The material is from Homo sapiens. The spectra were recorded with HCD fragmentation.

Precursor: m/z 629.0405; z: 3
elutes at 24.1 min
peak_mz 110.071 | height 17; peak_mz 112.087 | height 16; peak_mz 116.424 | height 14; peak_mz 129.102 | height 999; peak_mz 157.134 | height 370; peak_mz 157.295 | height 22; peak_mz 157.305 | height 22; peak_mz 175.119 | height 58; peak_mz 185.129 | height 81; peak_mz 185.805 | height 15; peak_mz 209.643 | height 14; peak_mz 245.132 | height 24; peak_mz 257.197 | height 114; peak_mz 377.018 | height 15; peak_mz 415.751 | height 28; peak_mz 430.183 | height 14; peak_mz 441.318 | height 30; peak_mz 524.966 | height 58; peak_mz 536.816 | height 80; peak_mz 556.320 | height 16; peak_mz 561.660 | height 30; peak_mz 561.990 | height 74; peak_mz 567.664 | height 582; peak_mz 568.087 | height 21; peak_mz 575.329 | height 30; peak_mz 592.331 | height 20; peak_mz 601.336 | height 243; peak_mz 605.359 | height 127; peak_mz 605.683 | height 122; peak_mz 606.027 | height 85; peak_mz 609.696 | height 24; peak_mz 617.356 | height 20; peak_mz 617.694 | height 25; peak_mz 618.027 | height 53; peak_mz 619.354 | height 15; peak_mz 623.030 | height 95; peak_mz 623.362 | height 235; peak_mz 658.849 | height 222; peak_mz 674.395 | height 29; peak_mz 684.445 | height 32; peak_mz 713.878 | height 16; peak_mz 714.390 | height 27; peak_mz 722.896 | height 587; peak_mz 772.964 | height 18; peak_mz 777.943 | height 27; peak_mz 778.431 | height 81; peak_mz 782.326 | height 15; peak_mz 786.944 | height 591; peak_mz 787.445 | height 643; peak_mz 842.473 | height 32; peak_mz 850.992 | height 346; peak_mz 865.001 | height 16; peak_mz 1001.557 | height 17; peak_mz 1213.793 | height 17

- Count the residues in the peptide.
  It has 16 residues.

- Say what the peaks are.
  {"175.119": "y1 +R", "575.329": "y5", "674.395": "y6 +V", "415.751": "y7++ +R", "536.816": "y9++ +LE", "601.336": "y10++ +E", "658.849": "y11++ +D", "722.896": "y12++ +K", "786.944": "y13++ +K", "524.966": "y13+++", "850.992": "y14++ +K", "567.664": "y14+++", "605.359": "y15+++ +I", "185.129": "b2 +AI", "441.318": "b4 +KK", "684.445": "b6 +KD", "592.331": "y10-H2O++", "714.390": "y12-NH3++", "777.943": "y13-H2O++", "778.431": "y13-NH3++", "842.473": "y14-NH3++", "157.134": "a2", "623.030": "precursor-H2O+++", "623.362": "precursor-NH3+++", "257.197": "internal KK", "112.087": "imm. R-NH3", "787.445": "y13++ 13C"}

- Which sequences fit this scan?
  AIKKKDELERVAKSNR
Confidence: 99%